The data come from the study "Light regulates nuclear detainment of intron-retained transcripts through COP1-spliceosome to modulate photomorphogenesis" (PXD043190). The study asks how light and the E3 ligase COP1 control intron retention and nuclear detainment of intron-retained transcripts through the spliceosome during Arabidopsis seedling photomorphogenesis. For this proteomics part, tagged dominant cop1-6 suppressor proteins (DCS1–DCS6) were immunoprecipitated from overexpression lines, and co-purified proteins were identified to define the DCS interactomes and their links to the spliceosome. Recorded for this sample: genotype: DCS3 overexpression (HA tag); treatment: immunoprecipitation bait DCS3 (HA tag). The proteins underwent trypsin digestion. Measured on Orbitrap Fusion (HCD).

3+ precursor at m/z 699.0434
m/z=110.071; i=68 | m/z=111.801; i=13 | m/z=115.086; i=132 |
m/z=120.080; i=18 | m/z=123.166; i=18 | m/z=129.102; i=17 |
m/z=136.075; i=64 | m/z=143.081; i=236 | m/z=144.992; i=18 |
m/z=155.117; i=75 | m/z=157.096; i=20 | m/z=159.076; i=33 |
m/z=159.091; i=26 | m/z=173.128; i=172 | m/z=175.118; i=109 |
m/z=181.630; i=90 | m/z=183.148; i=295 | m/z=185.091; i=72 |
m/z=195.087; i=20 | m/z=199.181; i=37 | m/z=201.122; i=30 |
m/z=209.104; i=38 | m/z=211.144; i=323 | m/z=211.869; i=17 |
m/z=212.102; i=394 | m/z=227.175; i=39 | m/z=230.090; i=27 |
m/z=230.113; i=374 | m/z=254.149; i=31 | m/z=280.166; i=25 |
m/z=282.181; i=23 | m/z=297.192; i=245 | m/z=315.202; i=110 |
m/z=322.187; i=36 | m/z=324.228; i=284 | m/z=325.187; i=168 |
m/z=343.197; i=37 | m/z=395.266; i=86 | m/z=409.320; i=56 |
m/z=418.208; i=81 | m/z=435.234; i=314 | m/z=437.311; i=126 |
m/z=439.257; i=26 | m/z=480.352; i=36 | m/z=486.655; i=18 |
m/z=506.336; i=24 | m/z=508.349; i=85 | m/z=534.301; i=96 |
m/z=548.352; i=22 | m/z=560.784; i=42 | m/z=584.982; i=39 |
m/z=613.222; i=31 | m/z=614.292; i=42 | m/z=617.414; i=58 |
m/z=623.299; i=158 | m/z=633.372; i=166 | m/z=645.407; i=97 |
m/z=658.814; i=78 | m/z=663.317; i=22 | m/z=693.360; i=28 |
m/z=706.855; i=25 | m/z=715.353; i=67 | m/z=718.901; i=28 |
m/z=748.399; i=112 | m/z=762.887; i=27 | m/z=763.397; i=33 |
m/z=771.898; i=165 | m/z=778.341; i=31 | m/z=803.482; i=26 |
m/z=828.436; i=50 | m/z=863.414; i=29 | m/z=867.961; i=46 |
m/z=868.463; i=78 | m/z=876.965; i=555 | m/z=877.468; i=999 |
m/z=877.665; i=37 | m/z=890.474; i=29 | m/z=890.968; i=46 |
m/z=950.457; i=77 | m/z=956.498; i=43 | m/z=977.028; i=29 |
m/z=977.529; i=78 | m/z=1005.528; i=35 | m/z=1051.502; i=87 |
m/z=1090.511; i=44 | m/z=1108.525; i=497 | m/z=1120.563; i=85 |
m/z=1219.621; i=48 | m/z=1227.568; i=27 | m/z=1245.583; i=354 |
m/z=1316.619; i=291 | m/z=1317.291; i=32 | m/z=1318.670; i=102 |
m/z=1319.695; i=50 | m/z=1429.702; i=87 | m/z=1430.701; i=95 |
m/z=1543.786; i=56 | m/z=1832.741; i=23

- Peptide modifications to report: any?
  No modification to report.

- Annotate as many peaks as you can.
  110.07 is imm(H), 115.09 is a2, 136.08 is imm(Y), 143.08 is b2, 159.08 is AS internal, 173.13 is SI-28 internal, 175.12 is y1, 183.15 is IP-28 internal, 195.09 is HG internal, 199.18 is IL-28 internal, 201.12 is SI internal, 209.10 is AH internal, 211.14 is IP internal, 212.10 is b3-18, 227.18 is IL internal, 230.11 is b3, 315.20 is a4, 322.19 is LAH internal, 324.23 is IPI internal, 325.19 is b4-18, 343.20 is b4, 418.21 is y3-17, 435.23 is y3, 437.31 is IPIL internal, 508.35 is PILLA internal, 534.30 is y4, 614.29 is y11-18^2+, 623.30 is y11^2+, 633.37 is y5, 645.41 is PILLAH internal, 658.81 is y12^2+, 693.36 is prec-17^3+, 715.35 is y13^2+, 748.40 is y6, 762.89 is y14-18^2+, 771.90 is y14^2+, 828.44 is y15^2+, 867.96 is y16-18^2+, 868.46 is y16-18^2+ isotope, 876.97 is y16^2+, 877.47 is y16^2+ isotope, 950.46 is y8, 977.03 is y18^2+, 1051.50 is y9, 1090.51 is y10-18, 1108.53 is y10, 1227.57 is y11-18, 1245.58 is y11, 1316.62 is y12, 1429.70 is y13, 1430.70 is y13 isotope

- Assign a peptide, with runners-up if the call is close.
  AASIPILLAHGTSDDVVPYR
Probability correct: 99%